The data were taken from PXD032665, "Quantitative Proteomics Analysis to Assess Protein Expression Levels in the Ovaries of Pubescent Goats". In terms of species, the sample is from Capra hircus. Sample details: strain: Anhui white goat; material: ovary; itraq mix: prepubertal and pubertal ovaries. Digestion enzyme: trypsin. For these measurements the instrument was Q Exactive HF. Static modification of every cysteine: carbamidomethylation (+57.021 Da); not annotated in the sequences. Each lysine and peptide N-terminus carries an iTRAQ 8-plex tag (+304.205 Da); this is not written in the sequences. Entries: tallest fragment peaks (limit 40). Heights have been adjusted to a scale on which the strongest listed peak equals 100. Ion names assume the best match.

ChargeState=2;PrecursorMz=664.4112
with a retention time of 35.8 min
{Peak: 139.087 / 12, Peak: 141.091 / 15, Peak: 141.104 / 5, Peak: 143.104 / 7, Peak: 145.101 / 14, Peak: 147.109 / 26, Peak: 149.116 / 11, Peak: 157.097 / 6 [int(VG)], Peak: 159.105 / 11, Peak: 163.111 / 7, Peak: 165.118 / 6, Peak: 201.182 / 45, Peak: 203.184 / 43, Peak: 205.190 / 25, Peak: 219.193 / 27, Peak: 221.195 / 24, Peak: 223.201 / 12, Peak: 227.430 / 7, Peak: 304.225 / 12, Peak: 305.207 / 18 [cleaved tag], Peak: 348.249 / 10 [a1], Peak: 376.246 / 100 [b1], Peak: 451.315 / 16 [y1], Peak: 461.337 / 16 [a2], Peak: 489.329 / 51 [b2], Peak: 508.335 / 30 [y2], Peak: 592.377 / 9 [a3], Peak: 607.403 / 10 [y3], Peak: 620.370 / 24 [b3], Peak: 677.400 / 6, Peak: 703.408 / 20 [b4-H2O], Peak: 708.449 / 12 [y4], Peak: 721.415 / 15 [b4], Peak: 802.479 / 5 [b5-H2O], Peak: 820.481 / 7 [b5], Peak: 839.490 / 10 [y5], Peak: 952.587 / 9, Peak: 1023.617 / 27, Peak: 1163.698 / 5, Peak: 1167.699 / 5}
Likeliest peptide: ALMTVGK
Estimated confidence: 0.99
Formula: C45[13C]14H106N14[15N]2O15S; Mass error: -5.7 ppm; Intensity explained: 50%; Protein: Asparagine--tRNA ligase, cytoplasmic (NARS1, A0A452F919); Protein positions: 43-49; Organism: Capra hircus; Neutral mass: 1326.808 Da; Order not fixed by the main ion series: none